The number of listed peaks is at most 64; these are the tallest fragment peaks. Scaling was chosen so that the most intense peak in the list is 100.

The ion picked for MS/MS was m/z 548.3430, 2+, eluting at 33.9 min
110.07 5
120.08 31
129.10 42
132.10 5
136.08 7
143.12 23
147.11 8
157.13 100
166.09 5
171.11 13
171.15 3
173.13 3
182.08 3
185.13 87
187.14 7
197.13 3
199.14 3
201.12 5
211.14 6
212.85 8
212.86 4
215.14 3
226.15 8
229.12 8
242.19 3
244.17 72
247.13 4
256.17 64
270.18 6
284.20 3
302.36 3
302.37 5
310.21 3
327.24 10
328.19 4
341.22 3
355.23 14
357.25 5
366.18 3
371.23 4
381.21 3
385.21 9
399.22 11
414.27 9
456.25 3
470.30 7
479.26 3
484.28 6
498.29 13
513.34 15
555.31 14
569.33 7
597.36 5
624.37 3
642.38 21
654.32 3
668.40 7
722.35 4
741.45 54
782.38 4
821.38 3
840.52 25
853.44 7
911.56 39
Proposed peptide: ALAVVEVGIPK
Confidence: 0.99
Alternative assignments: nothing close
PTMs: none; Formula: C51H90N12O14; Monoisotopic mass: 1094.6699 Da; Precursor error: +1.4 ppm; Matched intensity: 77%; Observed mass: 1094.671 Da; Order not fixed by the main ion series: A1-L2
Fragment annotation: 157.13 = a2, 185.13 = b2, 244.17 = y2, 256.17 = b3, 741.45 = y7, 129.10 = y1-18, 911.56 = y9, 840.52 = y8, 143.12 = int. AV-28, 642.38 = y6, 513.34 = y5, 355.23 = b4, 171.11 = int. AV, 399.22 = int. AVVE, 327.24 = a4, 414.27 = y4, 385.21 = int. VEVG, 226.15 = y2-18, 229.12 = int. VE, 147.11 = y1, 211.14 = int. IP, 270.18 = int. AVV, 357.25 = y3, 201.12 = int. VE-28, 328.19 = int. VVE, 371.23 = y7(2+), 171.15 = int. VV-28, 284.20 = int. LAV, 624.37 = y6-18, 199.14 = int. VV

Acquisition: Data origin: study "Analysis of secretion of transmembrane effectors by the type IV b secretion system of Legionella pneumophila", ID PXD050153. The specimen is from Legionella pneumophila. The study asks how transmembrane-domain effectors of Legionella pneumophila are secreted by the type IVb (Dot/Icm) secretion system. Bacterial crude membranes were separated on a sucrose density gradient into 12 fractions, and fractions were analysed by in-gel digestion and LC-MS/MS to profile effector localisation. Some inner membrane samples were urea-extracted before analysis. Proteins were digested with trypsin. Which instrument and fragmentation? Q Exactive and HCD.